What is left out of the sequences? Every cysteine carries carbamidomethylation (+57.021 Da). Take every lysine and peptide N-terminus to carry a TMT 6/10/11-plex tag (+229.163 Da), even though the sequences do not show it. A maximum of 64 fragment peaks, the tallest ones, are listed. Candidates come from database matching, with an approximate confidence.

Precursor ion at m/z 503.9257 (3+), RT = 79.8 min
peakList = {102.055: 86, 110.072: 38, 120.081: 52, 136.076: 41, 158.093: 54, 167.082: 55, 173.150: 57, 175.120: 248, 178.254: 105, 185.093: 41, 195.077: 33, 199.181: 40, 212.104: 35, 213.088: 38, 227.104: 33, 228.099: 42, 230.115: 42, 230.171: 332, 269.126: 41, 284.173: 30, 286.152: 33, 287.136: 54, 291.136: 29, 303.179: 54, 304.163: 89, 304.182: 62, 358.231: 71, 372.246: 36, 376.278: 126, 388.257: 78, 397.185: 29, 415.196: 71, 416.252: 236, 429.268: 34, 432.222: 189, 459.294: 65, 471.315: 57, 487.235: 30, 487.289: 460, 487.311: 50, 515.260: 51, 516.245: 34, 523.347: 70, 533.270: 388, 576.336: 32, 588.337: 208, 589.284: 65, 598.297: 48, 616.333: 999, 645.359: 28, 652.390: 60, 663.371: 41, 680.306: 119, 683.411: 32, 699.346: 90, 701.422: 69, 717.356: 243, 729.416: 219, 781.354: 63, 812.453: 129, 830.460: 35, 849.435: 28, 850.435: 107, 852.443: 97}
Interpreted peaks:
175.12 y1
304.16 y2
432.22 y3
533.27 y4
680.31 y5
781.35 y6
416.25 b1
487.29 b2
616.33 b3
729.42 b4
830.46 b5
158.09 y1-NH3
286.15 y2-H2O
287.14 y2-NH3
415.20 y3-NH3
515.26 y4-H2O
516.25 y4-NH3
717.36 y6-CH4SO
812.45 b5-H2O
388.26 a1
459.29 a2
588.34 a3
701.42 a4
212.10 int(TQ-H2O)
230.12 int(TQ)
102.06 immonium E
230.17 intact tag
Peptide candidates:
* WAELTM(+15.99)TQER	near certain, 99%
Elemental formula: C62[13C]4H105N16[15N]O21S; Monoisotopic mass: 1508.7496 Da; Explained intensity: 71%; Bond coverage: 9 of 9; Protein's organism: Desulfitobacterium hafniense; Observed mass: 1508.755 Da; Order taken from the database: none

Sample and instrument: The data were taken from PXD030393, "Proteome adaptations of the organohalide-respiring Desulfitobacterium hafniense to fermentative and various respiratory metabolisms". The sample was sourced from Desulfitobacterium hafniense DCB-2. Conditions of this sample: strain: DCB-2; material: cells; extract: OFF-Gel peptide fraction; fraction: 02. Digestion protease: trypsin. Fragmentation by HCD; spectra measured on Orbitrap Fusion Lumos.